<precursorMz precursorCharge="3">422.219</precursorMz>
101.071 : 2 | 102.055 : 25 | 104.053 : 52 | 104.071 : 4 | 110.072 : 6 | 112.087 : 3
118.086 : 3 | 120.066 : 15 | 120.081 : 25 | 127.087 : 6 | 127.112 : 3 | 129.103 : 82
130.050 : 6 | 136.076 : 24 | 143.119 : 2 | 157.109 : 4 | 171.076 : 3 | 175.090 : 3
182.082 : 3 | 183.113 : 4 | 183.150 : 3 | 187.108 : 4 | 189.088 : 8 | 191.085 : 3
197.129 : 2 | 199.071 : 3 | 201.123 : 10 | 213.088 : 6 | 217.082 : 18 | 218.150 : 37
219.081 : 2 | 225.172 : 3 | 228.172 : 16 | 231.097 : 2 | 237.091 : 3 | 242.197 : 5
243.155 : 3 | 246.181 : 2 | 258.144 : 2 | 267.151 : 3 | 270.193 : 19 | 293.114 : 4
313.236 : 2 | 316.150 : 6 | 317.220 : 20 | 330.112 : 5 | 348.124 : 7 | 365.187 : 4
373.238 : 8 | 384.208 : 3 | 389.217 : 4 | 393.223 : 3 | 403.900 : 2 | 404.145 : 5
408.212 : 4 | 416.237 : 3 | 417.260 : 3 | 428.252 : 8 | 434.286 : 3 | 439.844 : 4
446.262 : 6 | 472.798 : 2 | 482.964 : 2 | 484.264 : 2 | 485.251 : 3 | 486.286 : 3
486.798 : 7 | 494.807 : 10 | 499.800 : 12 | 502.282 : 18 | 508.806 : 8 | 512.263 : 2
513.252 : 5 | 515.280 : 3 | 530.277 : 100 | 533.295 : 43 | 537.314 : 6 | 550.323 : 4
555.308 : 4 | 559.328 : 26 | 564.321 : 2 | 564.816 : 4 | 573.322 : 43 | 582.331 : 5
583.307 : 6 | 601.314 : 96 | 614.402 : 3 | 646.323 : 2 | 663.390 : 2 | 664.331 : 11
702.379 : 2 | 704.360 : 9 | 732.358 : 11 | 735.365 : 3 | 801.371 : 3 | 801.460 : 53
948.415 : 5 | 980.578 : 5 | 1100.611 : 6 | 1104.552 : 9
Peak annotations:
m/z 218.15: y2
m/z 317.22: y3
m/z 446.26: y4
m/z 533.30: y5
m/z 267.15: y5++
m/z 664.33: y6
m/z 735.37: y7
m/z 270.19: b2
m/z 201.12: b3++
m/z 530.28: b4
m/z 601.31: b5
m/z 732.36: b6
m/z 428.25: y4-H2O
m/z 515.28: y5-H2O
m/z 258.14: y5-H2O++
m/z 646.32: y6-H2O
m/z 127.09: b2-NH3++
m/z 384.21: b3-NH3
m/z 512.26: b4-H2O
m/z 513.25: b4-NH3
m/z 583.31: b5-H2O
m/z 801.37: b7-H2O
m/z 242.20: a2
m/z 373.24: a3
m/z 502.28: a4
m/z 573.32: a5
m/z 704.36: a6
m/z 189.09: int. SE-CO
m/z 191.09: int. MS-CO
m/z 199.07: int. SE-H2O
m/z 217.08: int. SE
m/z 219.08: int. MS
m/z 228.17: int. VK
m/z 316.15: int. SEV
m/z 330.11: int. MSE-H2O
m/z 348.12: int. MSE
m/z 102.06: immonium E
m/z 104.05: immonium M
m/z 112.09: immonium R-NH3
Putative peptide: RLMEAMSEVKA - almost certain, 99%
Formula: C52H93N15O17S2; Theoretical neutral mass: 1263.6315 Da; Cleavages seen: 8 of 10; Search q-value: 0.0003; Order not shown by the fragments: R1-L2, K10-A11

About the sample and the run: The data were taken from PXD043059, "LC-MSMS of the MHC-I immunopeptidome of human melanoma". The sample was taken from Homo sapiens. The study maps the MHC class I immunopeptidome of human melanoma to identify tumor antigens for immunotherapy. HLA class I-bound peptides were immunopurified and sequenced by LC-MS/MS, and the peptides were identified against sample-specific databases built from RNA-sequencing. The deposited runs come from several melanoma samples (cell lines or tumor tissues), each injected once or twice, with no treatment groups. Recorded for this sample: extract: MHC class I immunoprecipitated peptides. Protease: none. Acquisition was done on orbitrap.